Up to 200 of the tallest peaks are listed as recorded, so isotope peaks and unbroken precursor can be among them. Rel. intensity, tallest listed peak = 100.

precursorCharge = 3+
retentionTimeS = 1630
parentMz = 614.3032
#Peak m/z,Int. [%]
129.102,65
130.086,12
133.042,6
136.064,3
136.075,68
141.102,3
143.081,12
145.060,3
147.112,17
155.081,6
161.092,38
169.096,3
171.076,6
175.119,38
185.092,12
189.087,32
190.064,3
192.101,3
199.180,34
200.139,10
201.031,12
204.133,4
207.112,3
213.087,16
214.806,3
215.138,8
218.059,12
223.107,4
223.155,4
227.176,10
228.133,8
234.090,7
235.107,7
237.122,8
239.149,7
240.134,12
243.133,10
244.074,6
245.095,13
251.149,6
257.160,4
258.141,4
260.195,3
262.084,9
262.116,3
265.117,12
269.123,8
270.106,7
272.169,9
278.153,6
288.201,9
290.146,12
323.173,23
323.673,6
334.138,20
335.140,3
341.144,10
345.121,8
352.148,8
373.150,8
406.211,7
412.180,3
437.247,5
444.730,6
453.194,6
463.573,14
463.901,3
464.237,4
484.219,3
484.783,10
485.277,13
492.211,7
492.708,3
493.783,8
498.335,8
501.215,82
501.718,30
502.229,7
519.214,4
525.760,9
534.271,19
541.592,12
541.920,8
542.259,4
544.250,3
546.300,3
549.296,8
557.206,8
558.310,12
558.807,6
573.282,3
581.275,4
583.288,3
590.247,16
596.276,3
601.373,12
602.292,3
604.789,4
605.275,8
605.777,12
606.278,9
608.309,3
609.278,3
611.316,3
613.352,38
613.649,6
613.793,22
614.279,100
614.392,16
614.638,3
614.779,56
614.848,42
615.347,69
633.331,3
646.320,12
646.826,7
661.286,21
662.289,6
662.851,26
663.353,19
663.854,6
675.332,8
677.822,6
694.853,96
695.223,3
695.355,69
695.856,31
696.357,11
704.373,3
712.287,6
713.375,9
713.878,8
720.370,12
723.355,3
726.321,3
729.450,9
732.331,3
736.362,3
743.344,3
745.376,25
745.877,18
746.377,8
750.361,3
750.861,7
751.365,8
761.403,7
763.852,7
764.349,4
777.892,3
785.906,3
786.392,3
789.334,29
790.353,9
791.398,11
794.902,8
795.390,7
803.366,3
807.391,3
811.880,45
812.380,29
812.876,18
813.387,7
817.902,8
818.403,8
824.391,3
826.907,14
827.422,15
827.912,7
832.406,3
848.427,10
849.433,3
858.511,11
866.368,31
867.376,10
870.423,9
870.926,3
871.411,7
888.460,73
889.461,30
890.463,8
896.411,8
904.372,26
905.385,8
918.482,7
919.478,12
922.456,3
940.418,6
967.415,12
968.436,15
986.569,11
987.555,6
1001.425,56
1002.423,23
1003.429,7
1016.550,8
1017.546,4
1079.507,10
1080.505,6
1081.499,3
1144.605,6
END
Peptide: TSYTPM[+15.9949]QKPASVGAGAMK
Conf.: 0.99
Lower-ranked matches: none close
Modified residues: oxidation on M6 | Theoretical neutral mass: 1839.8859 Da | Precursor mass error: +1.0 ppm | Bonds covered: 14 of 17 | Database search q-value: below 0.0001 | Residues the ladder does not order: P5-M6, G13-A14, G15-A16
Peak annotations:
129.102 → y1-H2O
130.086 → y1-NH3
136.075 → immonium Y
147.112 → y1
161.092 → a2
171.076 → b2-H2O
189.087 → b2
228.133 → int VGA
278.153 → y2
334.138 → b3-H2O
335.140 → b3-H2O M+1
352.148 → b3
373.150 → int PM[+15.9949]Q
406.211 → y4
444.730 → y10++
453.194 → b4
534.271 → y6
604.789 → b11++
633.331 → y7
662.851 → y14-CH4SO++
663.353 → y14-CH4SO++ M+1
663.854 → y14-CH4SO++ M+2
694.853 → y14++
695.355 → y14++ M+1
695.856 → y14++ M+2
696.357 → y14++ M+3
713.375 → y15-CH4SO++
713.878 → y15-CH4SO++ M+1
720.370 → y8
745.376 → y15++
745.877 → y15++ M+1
746.377 → y15++ M+2
791.398 → y9
817.902 → y16-H2O++
818.403 → y16-H2O++ M+1
826.907 → y16++
870.423 → y17++
870.926 → y17++ M+1
888.460 → y10
889.461 → y10 M+1
890.463 → y10 M+2
1016.550 → y11
1017.546 → y11 M+1
1144.605 → y12
Apparently also in the isolation window: IIPDGAAANDDR (2+, m/z 614.30): y1 175.119, b2 227.176, y2 290.146, y4 519.214, y5 590.247, y6 661.286, y9 904.372, y10 1001.425

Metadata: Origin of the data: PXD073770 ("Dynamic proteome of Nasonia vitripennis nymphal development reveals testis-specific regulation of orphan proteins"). This sample is of Nasonia vitripennis origin. enzyme=trypsin. Instrument of acquisition: Q Exactive HF.